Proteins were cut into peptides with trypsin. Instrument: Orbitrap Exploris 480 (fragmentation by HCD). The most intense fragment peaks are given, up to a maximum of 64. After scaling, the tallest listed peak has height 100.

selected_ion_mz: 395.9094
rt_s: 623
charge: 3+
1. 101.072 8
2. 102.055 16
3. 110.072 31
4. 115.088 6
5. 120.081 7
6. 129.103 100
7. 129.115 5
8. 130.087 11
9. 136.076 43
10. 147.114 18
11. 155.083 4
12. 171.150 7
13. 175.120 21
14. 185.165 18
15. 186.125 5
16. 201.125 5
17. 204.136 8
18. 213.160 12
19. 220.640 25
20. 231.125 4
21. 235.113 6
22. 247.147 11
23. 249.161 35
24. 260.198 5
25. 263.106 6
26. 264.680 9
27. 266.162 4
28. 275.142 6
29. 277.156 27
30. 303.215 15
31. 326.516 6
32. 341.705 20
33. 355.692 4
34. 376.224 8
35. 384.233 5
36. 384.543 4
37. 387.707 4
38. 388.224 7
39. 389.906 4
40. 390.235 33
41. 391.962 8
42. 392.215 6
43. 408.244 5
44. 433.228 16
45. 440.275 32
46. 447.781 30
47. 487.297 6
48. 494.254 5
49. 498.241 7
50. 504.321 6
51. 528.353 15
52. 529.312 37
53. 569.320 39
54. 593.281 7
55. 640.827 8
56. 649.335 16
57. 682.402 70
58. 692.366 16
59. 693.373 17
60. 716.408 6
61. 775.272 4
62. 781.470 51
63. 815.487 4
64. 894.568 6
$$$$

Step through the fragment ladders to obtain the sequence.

In neutral form, the 3+ precursor at m/z 395.9094 has a mass of 1184.706 Da.

y series (read from the C-terminus; start 19.018, water plus a proton):
y1 175.120: +156.102 = R
y2 303.215: +128.095 = K
y3 440.275: +137.060 = H
y4 569.320: +129.045 = E
y5 682.402: +113.082 = L/I
y6 781.470: +99.068 = V
End of the y ladder to MH+: 404.24 = a gap (residues unknown)

That gives (404.24 Da)VLEHKR; these steps do not settle the rest. Any L could be I.

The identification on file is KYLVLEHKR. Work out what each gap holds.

404.24 = KYL (calculated 404.242)
The peptide's calculated mass is 1184.703 Da.

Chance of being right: 99%
Annotated peaks:
682.402 → y5
781.470 → y6
136.076 → Y immonium
569.320 → y4
529.312 → y8++
249.161 → int YL-CO
390.235 → precursor-NH3+++
440.275 → y3
110.072 → H immonium
447.781 → y7++
277.156 → int YL
220.640 → y3++
175.120 → y1
341.705 → y5++
185.165 → int LV-CO
102.055 → E immonium
303.215 → y2
213.160 → int LV
376.224 → int YLV
388.224 → b3-NH3
487.297 → b4-NH3
275.142 → b2-NH3
504.321 → b4
129.115 → R immonium
389.906 → precursor-H2O+++
266.162 → int HK